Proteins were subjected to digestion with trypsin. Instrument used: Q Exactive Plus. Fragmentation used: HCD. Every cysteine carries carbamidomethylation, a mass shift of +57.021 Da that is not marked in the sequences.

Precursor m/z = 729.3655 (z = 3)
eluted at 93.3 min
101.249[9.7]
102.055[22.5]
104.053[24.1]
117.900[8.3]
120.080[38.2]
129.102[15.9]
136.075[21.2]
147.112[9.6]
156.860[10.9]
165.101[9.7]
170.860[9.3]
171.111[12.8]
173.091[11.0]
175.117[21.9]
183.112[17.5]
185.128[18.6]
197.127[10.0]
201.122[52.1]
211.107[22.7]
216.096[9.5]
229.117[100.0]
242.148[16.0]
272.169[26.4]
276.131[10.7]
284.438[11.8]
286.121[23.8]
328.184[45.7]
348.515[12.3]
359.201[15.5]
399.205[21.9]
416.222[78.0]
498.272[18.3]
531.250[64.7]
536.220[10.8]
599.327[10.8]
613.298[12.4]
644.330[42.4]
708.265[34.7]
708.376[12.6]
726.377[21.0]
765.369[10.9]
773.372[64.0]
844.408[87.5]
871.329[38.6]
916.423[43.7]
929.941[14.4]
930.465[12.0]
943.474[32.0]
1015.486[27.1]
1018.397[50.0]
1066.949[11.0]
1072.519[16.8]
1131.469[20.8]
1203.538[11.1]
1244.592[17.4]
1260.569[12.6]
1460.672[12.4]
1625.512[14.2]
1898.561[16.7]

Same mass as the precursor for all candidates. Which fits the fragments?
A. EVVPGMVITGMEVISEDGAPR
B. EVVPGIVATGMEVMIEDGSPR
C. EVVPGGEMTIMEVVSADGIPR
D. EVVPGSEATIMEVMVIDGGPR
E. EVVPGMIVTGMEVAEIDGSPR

E

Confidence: confident, 99%
Fragment ions:
| m/z | ion |
|---|---|
| 102.055 | a1 |
| 104.053 | immonium M |
| 171.111 | VA internal |
| 175.117 | y1 |
| 197.127 | VP internal |
| 201.122 | a2 |
| 211.107 | b2-H2O |
| 229.117 | b2 |
| 272.169 | y2 |
| 286.121 | PGM internal |
| 328.184 | b3 |
| 359.201 | y3 |
| 399.205 | PGMI internal |
| 416.222 | y4 |
| 498.272 | PGMIV internal |
| 531.250 | y5 |
| 613.298 | b6 |
| 644.330 | y6 |
| 708.376 | b7-H2O |
| 726.377 | b7 |
| 773.372 | y7 |
| 844.408 | y8 |
| 929.941 | y18^2 |
| 943.474 | y9 |
| 1072.519 | y10 |
| 1260.569 | y12 |